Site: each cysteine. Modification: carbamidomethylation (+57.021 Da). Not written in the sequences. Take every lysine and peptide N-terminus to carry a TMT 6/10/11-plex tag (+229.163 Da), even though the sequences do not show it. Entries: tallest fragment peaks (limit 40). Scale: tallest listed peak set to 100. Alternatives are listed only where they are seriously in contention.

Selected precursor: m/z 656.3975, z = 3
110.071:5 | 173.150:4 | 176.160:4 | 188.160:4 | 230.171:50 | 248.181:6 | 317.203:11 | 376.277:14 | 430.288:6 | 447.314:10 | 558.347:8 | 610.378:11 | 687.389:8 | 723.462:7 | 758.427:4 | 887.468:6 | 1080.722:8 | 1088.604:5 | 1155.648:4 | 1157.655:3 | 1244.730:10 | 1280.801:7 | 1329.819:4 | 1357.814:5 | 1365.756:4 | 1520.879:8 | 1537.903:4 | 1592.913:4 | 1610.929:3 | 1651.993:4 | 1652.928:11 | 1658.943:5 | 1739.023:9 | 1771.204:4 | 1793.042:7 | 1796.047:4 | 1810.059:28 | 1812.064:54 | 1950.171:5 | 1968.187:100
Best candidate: SLQEAEKLYAK (99%)
Modifications: only the fixed ones; Precursor mass error: -0.0 ppm; Share of listed intensity explained: 39%; Cleavages seen: 10 of 10; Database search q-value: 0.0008; Observed mass: 1966.171 Da
What each peak is: 230.171 is intact tag; 376.277 is y1; 610.378 is y3; 317.203 is b1; 1244.730 is b7; 447.314 is y2; 558.347 is b3; 687.389 is b4; 1080.722 is y5; 1520.879 is b9; 723.462 is y4; 1280.801 is y7; 887.468 is b6; 430.288 is b2; 1357.814 is b8; 1329.819 is a8; 1537.903 is y9; 758.427 is b5

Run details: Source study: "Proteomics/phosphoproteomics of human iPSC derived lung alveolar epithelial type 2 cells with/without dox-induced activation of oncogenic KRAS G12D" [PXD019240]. The biological source of the sample is Homo sapiens. The sample: strain: iPSC line with NKX2-1 GFP and SFTPC tdTomato reporters; material: iPSC-derived alveolar epithelial type 2 cells; genotype: doxycycline-inducible KRAS G12D in AAVS1; extract: whole proteome; tmt mix: doxycycline vs vehicle. Digestion of the proteins employed trypsin. Instrument used: Q Exactive HF-X. Where isotope peaks gave a fragment's charge, it was converted to its singly charged m/z.